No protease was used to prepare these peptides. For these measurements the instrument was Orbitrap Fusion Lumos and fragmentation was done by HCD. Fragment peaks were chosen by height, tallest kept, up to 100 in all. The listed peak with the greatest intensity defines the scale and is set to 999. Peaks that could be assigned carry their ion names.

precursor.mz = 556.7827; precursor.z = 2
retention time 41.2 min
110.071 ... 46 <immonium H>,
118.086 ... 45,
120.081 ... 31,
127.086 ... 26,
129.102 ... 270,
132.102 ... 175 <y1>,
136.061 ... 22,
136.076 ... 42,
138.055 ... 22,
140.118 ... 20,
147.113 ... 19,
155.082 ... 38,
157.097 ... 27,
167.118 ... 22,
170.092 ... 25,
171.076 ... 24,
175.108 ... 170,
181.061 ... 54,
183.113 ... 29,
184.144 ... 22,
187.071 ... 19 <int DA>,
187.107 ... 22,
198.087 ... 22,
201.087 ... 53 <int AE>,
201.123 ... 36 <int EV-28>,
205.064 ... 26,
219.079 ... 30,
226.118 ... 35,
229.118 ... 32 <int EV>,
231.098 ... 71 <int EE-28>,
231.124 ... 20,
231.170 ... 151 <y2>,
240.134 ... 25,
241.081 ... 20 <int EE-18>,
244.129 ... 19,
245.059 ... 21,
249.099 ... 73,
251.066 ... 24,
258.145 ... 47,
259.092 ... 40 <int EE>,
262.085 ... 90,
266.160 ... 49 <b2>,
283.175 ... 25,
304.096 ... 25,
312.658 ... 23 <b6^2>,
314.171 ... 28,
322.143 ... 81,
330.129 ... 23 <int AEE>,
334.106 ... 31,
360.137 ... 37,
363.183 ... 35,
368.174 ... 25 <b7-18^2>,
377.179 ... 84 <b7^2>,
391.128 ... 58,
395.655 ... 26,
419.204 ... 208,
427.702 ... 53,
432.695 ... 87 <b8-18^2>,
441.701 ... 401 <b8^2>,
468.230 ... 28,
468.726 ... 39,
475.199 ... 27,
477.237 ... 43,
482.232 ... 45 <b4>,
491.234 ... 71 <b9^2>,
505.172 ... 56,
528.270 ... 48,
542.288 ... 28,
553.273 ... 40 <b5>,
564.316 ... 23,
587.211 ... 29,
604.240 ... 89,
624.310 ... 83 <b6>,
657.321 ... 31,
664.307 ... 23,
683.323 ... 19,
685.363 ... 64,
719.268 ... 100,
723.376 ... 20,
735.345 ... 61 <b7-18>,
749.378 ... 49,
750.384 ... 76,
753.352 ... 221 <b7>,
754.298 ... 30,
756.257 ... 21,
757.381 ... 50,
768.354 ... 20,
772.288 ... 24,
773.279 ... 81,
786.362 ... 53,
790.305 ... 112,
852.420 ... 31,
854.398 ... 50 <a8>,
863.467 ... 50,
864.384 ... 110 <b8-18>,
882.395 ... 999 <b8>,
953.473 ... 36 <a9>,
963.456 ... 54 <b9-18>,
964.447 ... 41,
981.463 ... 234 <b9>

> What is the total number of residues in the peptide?
10 amino acid residues.

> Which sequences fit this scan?
KHTDAAEEVL - 99%

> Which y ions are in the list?
y1 and y2.